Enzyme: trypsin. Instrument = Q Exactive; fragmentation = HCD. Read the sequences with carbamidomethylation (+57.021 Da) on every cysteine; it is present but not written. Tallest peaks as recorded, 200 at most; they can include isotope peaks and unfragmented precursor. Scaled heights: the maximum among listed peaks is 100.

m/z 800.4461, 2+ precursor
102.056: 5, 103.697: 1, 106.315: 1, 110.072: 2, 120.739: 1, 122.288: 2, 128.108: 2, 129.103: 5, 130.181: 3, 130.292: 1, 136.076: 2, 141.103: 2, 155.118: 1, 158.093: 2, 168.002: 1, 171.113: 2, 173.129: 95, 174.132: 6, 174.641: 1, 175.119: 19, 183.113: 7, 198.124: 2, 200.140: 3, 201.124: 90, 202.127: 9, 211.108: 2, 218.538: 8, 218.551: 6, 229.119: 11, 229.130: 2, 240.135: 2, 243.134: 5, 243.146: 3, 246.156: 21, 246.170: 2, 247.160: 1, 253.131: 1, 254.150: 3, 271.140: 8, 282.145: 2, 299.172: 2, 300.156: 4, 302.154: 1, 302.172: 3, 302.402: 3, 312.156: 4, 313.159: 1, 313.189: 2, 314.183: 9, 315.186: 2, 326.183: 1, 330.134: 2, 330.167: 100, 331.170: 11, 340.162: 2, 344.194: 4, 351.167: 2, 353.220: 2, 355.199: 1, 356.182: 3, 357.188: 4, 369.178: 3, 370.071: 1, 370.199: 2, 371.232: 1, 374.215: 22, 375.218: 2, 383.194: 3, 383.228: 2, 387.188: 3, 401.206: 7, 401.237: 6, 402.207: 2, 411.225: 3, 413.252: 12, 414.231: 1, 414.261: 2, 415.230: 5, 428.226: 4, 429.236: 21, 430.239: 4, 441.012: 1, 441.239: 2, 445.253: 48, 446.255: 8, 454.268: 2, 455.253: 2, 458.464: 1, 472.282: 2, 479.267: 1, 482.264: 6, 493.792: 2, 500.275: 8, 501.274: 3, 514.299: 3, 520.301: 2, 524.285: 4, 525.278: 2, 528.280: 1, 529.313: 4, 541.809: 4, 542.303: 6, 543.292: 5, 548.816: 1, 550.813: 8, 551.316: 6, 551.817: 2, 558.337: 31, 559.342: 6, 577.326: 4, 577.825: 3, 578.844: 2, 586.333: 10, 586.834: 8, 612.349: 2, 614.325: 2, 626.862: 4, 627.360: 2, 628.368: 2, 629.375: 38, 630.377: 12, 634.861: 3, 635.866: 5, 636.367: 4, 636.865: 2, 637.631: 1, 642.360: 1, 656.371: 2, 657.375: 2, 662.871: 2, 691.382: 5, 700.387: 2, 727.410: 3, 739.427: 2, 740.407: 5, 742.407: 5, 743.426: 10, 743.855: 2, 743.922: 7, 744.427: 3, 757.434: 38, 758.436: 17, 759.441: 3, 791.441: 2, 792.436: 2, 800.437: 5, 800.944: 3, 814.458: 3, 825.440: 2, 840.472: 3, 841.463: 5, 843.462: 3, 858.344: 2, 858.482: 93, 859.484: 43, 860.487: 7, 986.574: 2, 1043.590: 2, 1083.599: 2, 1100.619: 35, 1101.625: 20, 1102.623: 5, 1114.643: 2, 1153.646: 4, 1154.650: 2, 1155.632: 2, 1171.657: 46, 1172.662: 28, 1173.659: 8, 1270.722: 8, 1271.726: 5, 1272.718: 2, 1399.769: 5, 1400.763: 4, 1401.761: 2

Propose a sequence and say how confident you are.
1. SIEVAK[+114.0429]TQALAQAR (confidence 0.99)

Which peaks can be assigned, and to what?
175.119 (y1); 246.156 (y2); 374.215 (y3); 445.253 (y4); 558.337 (y5); 629.375 (y6); 757.434 (y7); 858.482 (y8); 1100.619 (y9); 550.813 (y9²⁺); 1171.657 (y10); 586.333 (y10²⁺); 1270.722 (y11); 635.866 (y11²⁺); 1399.769 (y12); 700.387 (y12²⁺); 201.124 (b2); 330.167 (b3); 429.236 (b4); 500.275 (b5); 742.407 (b6); 843.462 (b7); 1155.632 (b10); 158.093 (y1-NH3); 229.130 (y2-NH3); 357.188 (y3-NH3); 428.226 (y4-NH3); 612.349 (y6-NH3); 740.407 (y7-NH3); 840.472 (y8-H2O); 1083.599 (y9-NH3); 541.809 (y9-H2O²⁺); 542.303 (y9-NH3²⁺); 1153.646 (y10-H2O); 577.326 (y10-H2O²⁺); 626.862 (y11-H2O²⁺); 691.382 (y12-H2O²⁺); 183.113 (b2-H2O); 312.156 (b3-H2O); 411.225 (b4-H2O); 482.264 (b5-H2O); 825.440 (b7-H2O); 173.129 (a2); 302.172 (a3); 791.441 (precursor-H2O²⁺); 171.113 (int. VA); 211.108 (int. EV-H2O); 229.119 (int. EV); 243.134 (int. IE); 271.140 (int. AQA); 282.145 (int. EVA-H2O); 300.156 (int. EVA); 313.189 (int. QAL); 314.183 (int. AK[+114.0429]); 326.183 (int. K[+114.0429]T-H2O); 344.194 (int. K[+114.0429]T); 413.252 (int. VAK[+114.0429]); 415.230 (int. AK[+114.0429]T); 514.299 (int. VAK[+114.0429]T); 543.292 (int. AK[+114.0429]TQ); 102.056 (imm(E)); 174.132 (a2+i); 202.127 (b2+i); 247.160 (y2+i); 313.159 (b3-H2O+i); 315.186 (int. AK[+114.0429]+i); 331.170 (b3+i); 375.218 (y3+i); 430.239 (b4+i); 446.255 (y4+i); 501.274 (b5+i); 551.316 (y9²⁺+i); 551.817 (y9²⁺+2i); 559.342 (y5+i); 577.825 (y10-H2O²⁺+i); 586.834 (y10²⁺+i); 627.360 (y11-H2O²⁺+i); 630.377 (y6+i); 636.367 (y11²⁺+i); 636.865 (y11²⁺+2i); 758.436 (y7+i); 759.441 (y7+2i); 859.484 (y8+i); 860.487 (y8+2i); 1101.625 (y9+i); 1102.623 (y9+2i); 1154.650 (y10-H2O+i); 1172.662 (y10+i); 1173.659 (y10+2i); 1271.726 (y11+i); 1400.763 (y12+i); 1401.761 (y12+2i)